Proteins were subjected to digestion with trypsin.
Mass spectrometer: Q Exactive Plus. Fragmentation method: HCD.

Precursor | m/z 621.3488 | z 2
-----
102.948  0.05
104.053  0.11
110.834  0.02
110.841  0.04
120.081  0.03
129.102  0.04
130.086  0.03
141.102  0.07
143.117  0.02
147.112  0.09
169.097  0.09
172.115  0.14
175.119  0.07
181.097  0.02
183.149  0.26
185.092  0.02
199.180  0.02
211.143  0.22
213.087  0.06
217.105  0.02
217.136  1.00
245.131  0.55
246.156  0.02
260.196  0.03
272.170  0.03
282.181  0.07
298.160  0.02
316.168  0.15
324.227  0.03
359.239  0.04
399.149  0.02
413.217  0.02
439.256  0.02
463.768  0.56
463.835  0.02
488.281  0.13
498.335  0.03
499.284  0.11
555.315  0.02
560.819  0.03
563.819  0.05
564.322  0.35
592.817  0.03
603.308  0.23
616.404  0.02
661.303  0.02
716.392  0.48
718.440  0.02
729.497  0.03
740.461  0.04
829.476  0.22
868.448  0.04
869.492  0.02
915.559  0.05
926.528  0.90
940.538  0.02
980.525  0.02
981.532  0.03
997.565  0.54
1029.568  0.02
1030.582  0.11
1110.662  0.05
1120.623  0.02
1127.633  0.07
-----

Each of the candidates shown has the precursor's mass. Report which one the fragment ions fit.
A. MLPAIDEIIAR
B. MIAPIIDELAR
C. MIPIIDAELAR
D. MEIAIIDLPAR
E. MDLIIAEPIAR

Selected: B, MIAPIIDELAR. Match counts for b and y ions: 10 for A, 14 for B, 8 for C, 3 for D and 4 for E.

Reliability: almost certain, 99%
Peak labels: 104.053 = imm M, 141.102 = internal-AP-CO, 169.097 = internal-AP, 175.119 = y1, 183.149 = internal-PI-CO, 211.143 = internal-PI, 217.136 = a2, 245.131 = b2, 246.156 = y2, 282.181 = internal-IAP, 298.160 = b3-H2O, 316.168 = b3, 324.227 = internal-PII, 359.239 = y3, 413.217 = b4, 439.256 = internal-PIID, 463.768 = y8++, 488.281 = y4, 499.284 = y9++, 603.308 = y5, 716.392 = y6, 829.476 = y7, 926.528 = y8, 997.565 = y9